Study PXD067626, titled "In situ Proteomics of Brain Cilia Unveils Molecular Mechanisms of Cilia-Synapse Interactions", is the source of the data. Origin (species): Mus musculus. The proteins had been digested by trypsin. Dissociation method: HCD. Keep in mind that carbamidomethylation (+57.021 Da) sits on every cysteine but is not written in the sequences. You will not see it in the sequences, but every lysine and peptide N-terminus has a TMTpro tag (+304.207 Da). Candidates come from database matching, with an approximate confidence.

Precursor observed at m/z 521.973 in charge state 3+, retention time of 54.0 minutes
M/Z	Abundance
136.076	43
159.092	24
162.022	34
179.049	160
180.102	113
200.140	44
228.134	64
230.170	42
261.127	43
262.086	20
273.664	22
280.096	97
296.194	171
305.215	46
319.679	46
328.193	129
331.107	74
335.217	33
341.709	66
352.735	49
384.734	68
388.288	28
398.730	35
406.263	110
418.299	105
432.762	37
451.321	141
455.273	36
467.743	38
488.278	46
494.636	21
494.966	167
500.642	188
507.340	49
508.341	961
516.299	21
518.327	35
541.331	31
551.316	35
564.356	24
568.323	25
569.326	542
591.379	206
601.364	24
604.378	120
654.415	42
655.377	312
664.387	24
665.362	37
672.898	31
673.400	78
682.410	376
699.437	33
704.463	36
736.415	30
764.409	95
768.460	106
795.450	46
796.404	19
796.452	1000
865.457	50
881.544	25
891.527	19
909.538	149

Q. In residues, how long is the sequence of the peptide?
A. The peptide has 8 residues.

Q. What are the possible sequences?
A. TYLNLM(+15.99)GK [high, 99%]

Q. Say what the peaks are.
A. 451.321 is y1; 508.341 is y2; 655.377 is y3; 328.193 is y3²⁺; 768.460 is y4; 384.734 is y4²⁺; 406.263 is b1; 569.326 is b2; 682.410 is b3; 796.452 is b4; 909.538 is b5; 591.379 is y3-CH4SO; 296.194 is y3-CH4SO²⁺; 319.679 is y3-NH3²⁺; 704.463 is y4-CH4SO; 352.735 is y4-CH4SO²⁺; 551.316 is b2-H2O; 891.527 is b5-H2O; 541.331 is a2; 654.415 is a3; 881.544 is a5; 500.642 is precursor-CH4SO³⁺; 516.299 is precursor-NH3³⁺; 200.140 is LN-CO internal; 228.134 is LN internal; 261.127 is LM(+15.99) internal; 136.076 is immonium Y; 305.215 is intact tag

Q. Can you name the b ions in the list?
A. b1, b2, b3, b4 and b5.

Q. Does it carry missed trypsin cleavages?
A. Zero.

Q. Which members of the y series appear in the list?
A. y1, y2, y3 and y4.

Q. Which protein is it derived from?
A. Plakophilin-1 (Pkp1, P97350), residues 531 to 538.